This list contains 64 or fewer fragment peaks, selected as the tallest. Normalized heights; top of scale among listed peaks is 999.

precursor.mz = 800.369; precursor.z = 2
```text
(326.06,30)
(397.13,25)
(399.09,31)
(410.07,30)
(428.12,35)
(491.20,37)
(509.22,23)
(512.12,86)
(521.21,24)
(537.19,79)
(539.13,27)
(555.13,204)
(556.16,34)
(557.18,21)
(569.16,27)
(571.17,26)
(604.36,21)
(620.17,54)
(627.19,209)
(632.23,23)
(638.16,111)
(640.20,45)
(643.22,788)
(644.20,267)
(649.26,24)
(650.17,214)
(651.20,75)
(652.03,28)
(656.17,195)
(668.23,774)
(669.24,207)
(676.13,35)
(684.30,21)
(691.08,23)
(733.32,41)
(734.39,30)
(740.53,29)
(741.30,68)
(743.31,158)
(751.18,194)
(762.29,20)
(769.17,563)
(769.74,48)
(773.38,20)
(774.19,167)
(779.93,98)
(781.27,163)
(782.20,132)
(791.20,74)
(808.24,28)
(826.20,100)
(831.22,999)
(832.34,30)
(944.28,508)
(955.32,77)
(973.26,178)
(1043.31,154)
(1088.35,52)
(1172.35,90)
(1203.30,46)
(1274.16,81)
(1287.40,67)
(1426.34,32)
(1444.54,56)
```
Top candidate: GGPTDEVIGFDDAAVH
Confidence: 99%
Close rivals: none
Molecular formula: C69H102N18O26
Intensity explained: 53%
Specificity: one end was not made by the enzyme
Fragment annotation: y(3) 326.06, y(4) 397.13, b(5)-18 410.07, b(5) 428.12, y(5) 512.12, b(6)-18 539.13, y(6) 627.19, b(7)-18 638.16, b(7) 656.17, a(8) 741.30, y(14)(2+) 743.31, b(8)-18 751.18, b(8) 769.17, y(7) 774.19, parent-18(2+) 791.20, b(9)-18 808.24, b(9) 826.20, y(8) 831.22, y(8)+i 832.34, y(9) 944.28, b(10)-18 955.32, b(10) 973.26, y(10) 1043.31, b(11) 1088.35, y(11) 1172.35, b(12) 1203.30, y(12) 1287.40, b(15) 1444.54

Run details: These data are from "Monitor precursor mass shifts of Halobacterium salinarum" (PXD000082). Organisms in this study: Halobacterium salinarum and Homo sapiens. Sample conditions: strain: NRC-1; material: gas vesicle-depleted cell lysate; medium: complex Halobacterium medium with trace metals (CM+). Digested with trypsin. MS/MS on LTQ Orbitrap, fragmentation by CID. Fragment tolerance: 0.5 m/z.